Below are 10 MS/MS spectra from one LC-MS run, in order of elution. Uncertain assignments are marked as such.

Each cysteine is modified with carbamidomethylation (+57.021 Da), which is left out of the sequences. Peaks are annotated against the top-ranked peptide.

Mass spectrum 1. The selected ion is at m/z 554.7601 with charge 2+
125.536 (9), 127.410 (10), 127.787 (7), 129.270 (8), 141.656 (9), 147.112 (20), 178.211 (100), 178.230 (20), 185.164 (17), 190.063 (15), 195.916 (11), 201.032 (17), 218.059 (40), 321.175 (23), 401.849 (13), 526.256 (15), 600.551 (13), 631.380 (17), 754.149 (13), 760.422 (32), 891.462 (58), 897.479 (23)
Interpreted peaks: 147.112 y1; 631.380 y4; 760.422 y5; 891.462 y6; 526.256 y7 2+; 218.059 b2; 190.063 a2
Candidates, best first: {"GCMEK(gg)IEK": "fairly high", "GCMEKIEK(gg)": "very low"}
Precursor mass error: +0.3 ppm
Share of listed intensity explained: 40%
From protein: Poly [ADP-ribose] polymerase 1 (PARP1, P09874)
Observed mass: 1107.506 Da

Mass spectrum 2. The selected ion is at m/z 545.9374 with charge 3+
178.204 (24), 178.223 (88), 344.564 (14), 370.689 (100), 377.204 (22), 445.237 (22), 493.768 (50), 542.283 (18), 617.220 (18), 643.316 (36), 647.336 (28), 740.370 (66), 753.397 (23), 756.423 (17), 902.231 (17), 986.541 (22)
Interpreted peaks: 445.237 y4; 647.336 y6; 986.541 y8; 493.768 y8 2+; 542.283 y9-NH3 2+
Candidates, best first: {"EATFSNPK(gg)TTSPNK": "low"}
Observed mass: 1634.790 Da

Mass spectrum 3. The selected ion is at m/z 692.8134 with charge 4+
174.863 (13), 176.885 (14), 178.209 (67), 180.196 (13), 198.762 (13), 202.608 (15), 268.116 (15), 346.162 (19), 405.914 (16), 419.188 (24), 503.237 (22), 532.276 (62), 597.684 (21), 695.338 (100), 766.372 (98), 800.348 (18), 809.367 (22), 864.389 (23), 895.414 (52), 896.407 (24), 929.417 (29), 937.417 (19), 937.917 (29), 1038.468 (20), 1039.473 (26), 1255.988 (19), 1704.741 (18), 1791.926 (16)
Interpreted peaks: 419.188 y3; 532.276 y4; 695.338 y5; 766.372 y6; 895.414 y7; 937.417 b15 2+; 503.237 y8-H2O 2+; 800.348 b13-NH3 2+; 864.389 b14-H2O 2+; 937.917 b15 2+ isotope
Candidates, best first: {"QK(gg)TQEEGEERAESEQEAYLRED": "low"}
Observed mass: 2767.224 Da

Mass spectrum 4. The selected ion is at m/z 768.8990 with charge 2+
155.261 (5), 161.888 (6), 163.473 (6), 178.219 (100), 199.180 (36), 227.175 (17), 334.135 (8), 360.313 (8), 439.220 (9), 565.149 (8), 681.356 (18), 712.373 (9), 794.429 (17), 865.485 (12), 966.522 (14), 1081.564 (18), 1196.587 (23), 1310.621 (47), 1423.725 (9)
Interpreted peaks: 439.220 y3; 681.356 y4; 794.429 y5; 865.485 y6; 966.522 y7; 1081.564 y8; 1196.587 y9; 1310.621 y10; 1423.725 y11; 227.175 b2; 199.180 a2
Candidates, best first: {"ILNDDTALK(gg)EYK": "high"}
Precursor mass error: +0.2 ppm
Share of listed intensity explained: 59%
From protein: UV excision repair protein RAD23 homolog B (RAD23B, P54727)
Observed mass: 1535.783 Da

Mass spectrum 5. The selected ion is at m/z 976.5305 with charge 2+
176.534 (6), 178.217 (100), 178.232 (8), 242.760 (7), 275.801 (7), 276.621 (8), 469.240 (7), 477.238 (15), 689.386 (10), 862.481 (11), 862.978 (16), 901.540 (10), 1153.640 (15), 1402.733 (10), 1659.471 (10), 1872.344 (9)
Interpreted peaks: 477.238 y5; 689.386 y7; 901.540 y9; 1153.640 y11; 862.481 y15 2+; 862.978 y15 2+ isotope
Candidates, best first: {"LDK(gg)SQIHDIVLVGGSTR": "fairly high"}
Precursor mass error: -1.1 ppm
Share of listed intensity explained: 31%
From protein: Heat shock cognate 71 kDa protein (HSPA8, P11142)
Observed mass: 1951.046 Da

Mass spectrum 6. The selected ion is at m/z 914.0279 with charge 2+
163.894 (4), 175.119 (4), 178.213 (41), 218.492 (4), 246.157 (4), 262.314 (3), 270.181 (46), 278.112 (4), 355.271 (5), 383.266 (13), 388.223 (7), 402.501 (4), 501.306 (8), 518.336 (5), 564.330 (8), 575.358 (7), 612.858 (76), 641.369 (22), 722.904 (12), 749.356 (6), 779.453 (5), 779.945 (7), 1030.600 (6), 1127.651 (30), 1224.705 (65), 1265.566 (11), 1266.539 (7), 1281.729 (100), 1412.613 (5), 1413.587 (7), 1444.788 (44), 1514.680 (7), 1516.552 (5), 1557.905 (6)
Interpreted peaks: 175.119 y1; 246.157 y2; 1030.600 y9; 1127.651 y10; 564.330 y10 2+; 1224.705 y11; 612.858 y11 2+; 1281.729 y12; 641.369 y12 2+; 1444.788 y13; 722.904 y13 2+; 270.181 b3; 383.266 b4; 355.271 a4
Candidates, best first: {"GVLLYGPPGTGK(gg)TLLAR": "high"}
Precursor mass error: -0.1 ppm
Share of listed intensity explained: 74%
From protein: 26S proteasome regulatory subunit 8 (PSMC5, P62195)
Observed mass: 1826.041 Da

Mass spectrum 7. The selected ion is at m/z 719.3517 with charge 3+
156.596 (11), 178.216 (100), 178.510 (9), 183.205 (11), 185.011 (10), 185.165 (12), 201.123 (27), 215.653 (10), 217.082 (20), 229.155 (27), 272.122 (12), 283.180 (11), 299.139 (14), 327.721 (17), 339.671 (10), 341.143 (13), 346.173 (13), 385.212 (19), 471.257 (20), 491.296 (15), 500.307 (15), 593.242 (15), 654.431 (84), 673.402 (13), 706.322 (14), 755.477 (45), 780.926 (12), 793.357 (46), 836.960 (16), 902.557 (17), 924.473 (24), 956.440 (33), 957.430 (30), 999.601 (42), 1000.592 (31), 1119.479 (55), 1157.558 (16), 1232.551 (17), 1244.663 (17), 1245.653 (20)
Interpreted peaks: 593.242 y5; 706.322 y6; 793.357 y7; 956.440 y8; 1119.479 y9; 1232.551 y10; 471.257 b3; 924.473 b7; 201.123 a2; 341.143 int. PEN
Candidates, best first: {"DLK(gg)PENLLYYSLDEDSK": "fairly high"}
Precursor mass error: +0.5 ppm
Share of listed intensity explained: 28%
From protein: Calcium/calmodulin-dependent protein kinase type 1 (CAMK1, Q14012)
Observed mass: 2155.033 Da

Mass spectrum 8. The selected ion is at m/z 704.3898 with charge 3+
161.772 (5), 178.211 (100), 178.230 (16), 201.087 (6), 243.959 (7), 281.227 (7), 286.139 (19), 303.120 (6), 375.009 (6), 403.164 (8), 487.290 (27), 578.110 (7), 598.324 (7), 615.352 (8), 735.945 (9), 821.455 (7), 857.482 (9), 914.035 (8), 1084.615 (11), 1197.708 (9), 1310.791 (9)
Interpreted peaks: 487.290 y5; 615.352 y6; 1084.615 y9; 1197.708 y10; 1310.791 y11; 286.139 b3; 598.324 y6-NH3
Candidates, best first: {"DGIILCELINK(gg)LQPGSVK": "fairly high"}
Precursor mass error: +0.9 ppm
Share of listed intensity explained: 31%
From protein: Calponin-3 (CNN3, Q15417)
Observed mass: 2110.148 Da

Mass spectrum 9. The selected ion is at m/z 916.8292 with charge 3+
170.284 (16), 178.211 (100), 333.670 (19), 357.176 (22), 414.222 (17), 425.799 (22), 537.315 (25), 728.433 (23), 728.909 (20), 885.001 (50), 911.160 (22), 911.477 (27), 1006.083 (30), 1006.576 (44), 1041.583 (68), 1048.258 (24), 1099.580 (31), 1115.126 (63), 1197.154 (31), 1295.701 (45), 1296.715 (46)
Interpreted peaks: 728.433 y14 2+; 885.001 y17 2+; 1006.083 y18 2+; 1041.583 y19 2+; 1115.126 y20 2+; 357.176 b3; 911.160 precursor-NH3 3+; 1006.576 y18 2+ isotope
Candidates, best first: {"ELNYFAK(gg)ALESPERPFLAILGGAK": "fairly high"}
Precursor mass error: +0.4 ppm
Share of listed intensity explained: 43%
From protein: Phosphoglycerate kinase 1 (PGK1, P00558)
Observed mass: 2747.466 Da

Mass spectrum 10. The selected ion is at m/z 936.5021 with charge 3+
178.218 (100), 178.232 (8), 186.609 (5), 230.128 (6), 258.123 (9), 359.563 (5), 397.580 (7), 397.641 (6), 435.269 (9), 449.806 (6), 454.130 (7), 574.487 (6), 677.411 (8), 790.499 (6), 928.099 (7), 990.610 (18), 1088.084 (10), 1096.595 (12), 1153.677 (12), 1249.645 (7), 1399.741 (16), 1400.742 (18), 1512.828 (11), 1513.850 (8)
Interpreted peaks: 435.269 y3; 677.411 y4; 790.499 y5; 990.610 y7; 1153.677 y8; 1399.741 y10; 1512.828 y11; 1096.595 y17 2+; 258.123 b2; 1088.084 y17-NH3 2+; 230.128 a2; 1400.742 y10 isotope
Candidates, best first: {"WAVTGTPIQNNLLDMYSLLK(gg)FLR": "fairly high"}
Precursor mass error: +0.2 ppm
Share of listed intensity explained: 44%
From protein: Transcription termination factor 2 (TTF2, Q9UNY4)
Observed mass: 2806.484 Da

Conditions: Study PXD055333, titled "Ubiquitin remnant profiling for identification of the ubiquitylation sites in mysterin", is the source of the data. Source species: Homo sapiens. The sample: strain: HEK293T; material: cells; genotype: mysterin RING finger mutant (H4014N) overexpression; extract: K-ε-GG ubiquitin remnant peptide enrichment. The protein sample was treated with trypsin for digestion. The spectra come from Orbitrap Fusion Lumos, and fragmentation was by HCD.